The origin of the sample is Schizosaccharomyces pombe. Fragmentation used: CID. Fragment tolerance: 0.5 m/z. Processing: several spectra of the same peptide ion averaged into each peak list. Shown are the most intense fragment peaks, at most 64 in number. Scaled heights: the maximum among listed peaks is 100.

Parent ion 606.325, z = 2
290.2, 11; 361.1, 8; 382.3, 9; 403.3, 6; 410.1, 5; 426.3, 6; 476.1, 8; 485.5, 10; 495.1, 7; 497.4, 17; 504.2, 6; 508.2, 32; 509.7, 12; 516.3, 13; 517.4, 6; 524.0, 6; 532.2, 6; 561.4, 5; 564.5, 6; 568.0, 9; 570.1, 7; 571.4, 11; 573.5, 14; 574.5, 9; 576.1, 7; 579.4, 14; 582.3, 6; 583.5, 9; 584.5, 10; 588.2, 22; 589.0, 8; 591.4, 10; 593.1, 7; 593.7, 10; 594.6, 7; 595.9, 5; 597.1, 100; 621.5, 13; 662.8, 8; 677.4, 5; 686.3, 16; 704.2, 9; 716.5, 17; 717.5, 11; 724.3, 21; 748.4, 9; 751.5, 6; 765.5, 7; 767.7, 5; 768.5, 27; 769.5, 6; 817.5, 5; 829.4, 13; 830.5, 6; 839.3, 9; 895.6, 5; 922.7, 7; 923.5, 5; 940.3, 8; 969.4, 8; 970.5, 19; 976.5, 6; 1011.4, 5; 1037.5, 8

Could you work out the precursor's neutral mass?
1210.635 Da, found by subtracting 1.00728 from the m/z and multiplying the difference by 2.

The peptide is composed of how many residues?
Length: 11 residues.

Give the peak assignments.
y2 290.2; y4 508.2; y5 621.5; y6 768.5; b6 591.4; b10 1037.5; y6-17 751.5; b5-18 426.3; precursor-18(2+) 597.1; y6 13C 769.5

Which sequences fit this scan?
SLATAFLFADR
Reliability: 99%